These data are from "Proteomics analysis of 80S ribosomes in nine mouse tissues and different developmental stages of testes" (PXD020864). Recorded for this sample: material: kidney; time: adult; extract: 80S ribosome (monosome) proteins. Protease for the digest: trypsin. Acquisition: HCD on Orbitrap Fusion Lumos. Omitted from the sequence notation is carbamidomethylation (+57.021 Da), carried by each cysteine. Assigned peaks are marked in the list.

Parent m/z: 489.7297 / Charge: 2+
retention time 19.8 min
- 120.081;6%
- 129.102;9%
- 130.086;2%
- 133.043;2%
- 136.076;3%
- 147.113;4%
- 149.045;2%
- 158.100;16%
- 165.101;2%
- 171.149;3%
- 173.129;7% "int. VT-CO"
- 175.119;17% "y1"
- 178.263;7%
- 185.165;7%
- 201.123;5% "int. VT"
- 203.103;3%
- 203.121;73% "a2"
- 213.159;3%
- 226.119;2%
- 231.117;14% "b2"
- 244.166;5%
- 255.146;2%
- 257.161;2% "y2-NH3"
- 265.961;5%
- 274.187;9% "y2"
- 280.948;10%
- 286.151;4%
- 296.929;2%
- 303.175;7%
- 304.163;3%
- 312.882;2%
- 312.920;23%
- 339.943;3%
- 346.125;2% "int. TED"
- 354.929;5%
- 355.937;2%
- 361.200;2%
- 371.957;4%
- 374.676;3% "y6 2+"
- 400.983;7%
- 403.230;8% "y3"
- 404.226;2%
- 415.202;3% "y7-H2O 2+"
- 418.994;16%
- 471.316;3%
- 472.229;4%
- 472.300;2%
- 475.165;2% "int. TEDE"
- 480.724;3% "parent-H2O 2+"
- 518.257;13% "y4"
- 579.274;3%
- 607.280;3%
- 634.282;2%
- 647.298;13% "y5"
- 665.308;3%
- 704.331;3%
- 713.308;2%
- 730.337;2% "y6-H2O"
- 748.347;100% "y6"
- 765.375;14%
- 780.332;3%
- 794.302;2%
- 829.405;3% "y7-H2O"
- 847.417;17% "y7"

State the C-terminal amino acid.
Arginine, R.

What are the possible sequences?
MVTEDEVR
Chance of being right: 0.99
Alternative assignments: nothing close

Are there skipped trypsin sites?
No.

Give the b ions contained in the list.
b2.